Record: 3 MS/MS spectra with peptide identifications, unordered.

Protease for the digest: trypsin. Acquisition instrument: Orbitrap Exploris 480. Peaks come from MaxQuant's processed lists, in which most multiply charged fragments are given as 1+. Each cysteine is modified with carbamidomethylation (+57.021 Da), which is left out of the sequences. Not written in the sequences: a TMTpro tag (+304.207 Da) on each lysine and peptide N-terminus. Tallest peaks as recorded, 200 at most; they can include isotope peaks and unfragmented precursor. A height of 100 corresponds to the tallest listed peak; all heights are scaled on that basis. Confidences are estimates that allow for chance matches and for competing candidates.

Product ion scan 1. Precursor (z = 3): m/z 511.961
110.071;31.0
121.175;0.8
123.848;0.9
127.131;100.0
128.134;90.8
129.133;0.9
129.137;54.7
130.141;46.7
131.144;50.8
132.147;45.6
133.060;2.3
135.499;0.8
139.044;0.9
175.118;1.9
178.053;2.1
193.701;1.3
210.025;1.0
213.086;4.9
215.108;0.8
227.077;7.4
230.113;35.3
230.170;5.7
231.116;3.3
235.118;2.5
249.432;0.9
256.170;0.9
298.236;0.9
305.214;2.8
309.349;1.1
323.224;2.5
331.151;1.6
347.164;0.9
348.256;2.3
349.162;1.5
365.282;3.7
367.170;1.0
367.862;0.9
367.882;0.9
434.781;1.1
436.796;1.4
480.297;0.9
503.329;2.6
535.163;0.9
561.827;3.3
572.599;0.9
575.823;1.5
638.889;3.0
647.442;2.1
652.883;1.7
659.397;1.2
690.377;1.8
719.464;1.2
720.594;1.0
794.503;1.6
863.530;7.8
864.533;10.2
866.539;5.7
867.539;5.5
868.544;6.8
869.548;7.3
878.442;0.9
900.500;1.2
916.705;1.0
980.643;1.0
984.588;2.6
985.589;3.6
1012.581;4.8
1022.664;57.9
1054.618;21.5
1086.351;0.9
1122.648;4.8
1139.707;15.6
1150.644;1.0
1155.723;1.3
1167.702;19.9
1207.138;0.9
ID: MKEGIHPN
Conf.: fairly confident
Calculated monoisotopic mass: 1532.8630 Da
Cleavage: one end was not made by the enzyme
Fragment assignments: 110.071: immonium H, 127.131: reporter, 128.134: reporter, 129.133: reporter, 129.137: reporter, 130.141: reporter, 131.144: reporter, 132.147: reporter, 213.086: y2-NH3, 230.113: y2, 231.116: y2 13C, 305.214: tag ion, 349.162: y3-H2O, 367.170: y3, 434.781: b2 2+, 652.883: b6 2+, 1054.618: b4, 1139.707: a5, 1167.702: b5

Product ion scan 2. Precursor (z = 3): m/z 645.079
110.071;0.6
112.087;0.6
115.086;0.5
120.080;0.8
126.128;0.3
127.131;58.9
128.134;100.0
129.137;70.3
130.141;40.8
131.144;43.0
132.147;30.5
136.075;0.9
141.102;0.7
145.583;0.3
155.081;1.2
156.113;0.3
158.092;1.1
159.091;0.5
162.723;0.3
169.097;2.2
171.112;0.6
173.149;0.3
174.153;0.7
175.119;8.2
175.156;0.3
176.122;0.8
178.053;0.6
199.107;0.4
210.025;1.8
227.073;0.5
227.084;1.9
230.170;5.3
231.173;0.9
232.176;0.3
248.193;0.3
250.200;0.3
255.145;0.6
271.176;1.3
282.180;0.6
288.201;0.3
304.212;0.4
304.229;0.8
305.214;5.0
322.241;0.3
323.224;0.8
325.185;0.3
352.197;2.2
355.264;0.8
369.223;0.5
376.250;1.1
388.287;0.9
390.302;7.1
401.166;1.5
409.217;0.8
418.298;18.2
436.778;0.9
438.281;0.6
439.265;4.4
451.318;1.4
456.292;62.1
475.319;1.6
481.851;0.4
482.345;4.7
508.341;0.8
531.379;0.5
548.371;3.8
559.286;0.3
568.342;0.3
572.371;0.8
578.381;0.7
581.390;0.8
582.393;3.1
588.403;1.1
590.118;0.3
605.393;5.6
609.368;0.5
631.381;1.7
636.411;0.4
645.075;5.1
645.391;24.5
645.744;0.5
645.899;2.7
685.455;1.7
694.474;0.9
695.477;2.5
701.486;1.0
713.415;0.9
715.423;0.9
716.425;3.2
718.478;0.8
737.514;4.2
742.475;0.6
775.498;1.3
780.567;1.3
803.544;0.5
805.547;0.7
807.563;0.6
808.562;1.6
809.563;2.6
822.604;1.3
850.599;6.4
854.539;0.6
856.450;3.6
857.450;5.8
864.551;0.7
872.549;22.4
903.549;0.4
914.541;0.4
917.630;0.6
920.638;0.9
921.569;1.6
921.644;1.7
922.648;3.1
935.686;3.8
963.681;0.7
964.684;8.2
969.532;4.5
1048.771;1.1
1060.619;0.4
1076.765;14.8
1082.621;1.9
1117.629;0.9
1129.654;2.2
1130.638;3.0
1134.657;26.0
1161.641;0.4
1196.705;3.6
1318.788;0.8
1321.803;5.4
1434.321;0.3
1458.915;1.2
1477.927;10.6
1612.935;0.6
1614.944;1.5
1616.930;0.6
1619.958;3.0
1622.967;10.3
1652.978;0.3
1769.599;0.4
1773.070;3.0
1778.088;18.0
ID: KLILPTSDPALR selected as M+1
Conf.: confident
Calculated monoisotopic mass: 1931.2065 Da
Fragment assignments: 112.087: immonium R-NH3, 126.128: reporter, 127.131: reporter, 128.134: reporter, 129.137: reporter, 130.141: reporter, 131.144: reporter, 132.147: reporter, 158.092: y1-NH3, 175.119: y1, 176.122: y1 13C, 271.176: y2-NH3, 282.180: int PAL, 288.201: y2, 305.214: tag ion, 401.166: int PTSD, 438.281: y4-H2O, 439.265: y4-NH3, 456.292: y4, 482.345: b3 2+, 737.514: b1, 822.604: a2, 850.599: b2, 856.450: y8, 857.450: y8 13C, 935.686: a3, 963.681: b3, 964.684: b3 13C, 969.532: y9, 1048.771: a4, 1076.765: b4, 1082.621: y10, 1458.915: b8-H2O

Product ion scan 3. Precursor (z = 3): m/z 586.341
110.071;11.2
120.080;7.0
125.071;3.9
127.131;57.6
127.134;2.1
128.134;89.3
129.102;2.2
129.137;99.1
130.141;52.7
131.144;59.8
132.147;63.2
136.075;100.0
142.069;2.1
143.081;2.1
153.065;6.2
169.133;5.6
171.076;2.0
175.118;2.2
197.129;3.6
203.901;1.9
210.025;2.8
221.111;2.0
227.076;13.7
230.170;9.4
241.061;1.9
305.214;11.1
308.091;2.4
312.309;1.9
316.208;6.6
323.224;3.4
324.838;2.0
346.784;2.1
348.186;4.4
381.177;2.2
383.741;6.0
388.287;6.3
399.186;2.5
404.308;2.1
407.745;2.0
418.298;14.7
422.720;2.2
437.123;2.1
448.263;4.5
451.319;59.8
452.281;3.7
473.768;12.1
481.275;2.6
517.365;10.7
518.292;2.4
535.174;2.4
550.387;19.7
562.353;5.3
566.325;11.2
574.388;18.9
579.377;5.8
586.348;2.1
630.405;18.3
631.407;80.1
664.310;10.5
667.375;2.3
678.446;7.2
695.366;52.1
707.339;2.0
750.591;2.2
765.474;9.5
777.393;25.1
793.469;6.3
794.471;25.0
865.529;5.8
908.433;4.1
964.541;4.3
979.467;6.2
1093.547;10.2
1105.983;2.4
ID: FNEPVSDLVK selected as M+1
Conf.: confident
Calculated monoisotopic mass: 1755.0064 Da
Fragment assignments: 120.080: immonium F, 127.131: reporter, 127.134: reporter, 128.134: reporter, 129.137: reporter, 130.141: reporter, 131.144: reporter, 132.147: reporter, 305.214: tag ion, 399.186: int PVSD, 451.319: y1, 452.281: b1, 550.387: y2, 566.325: b2, 667.375: a3, 695.366: b3, 865.529: y5, 1093.547: b7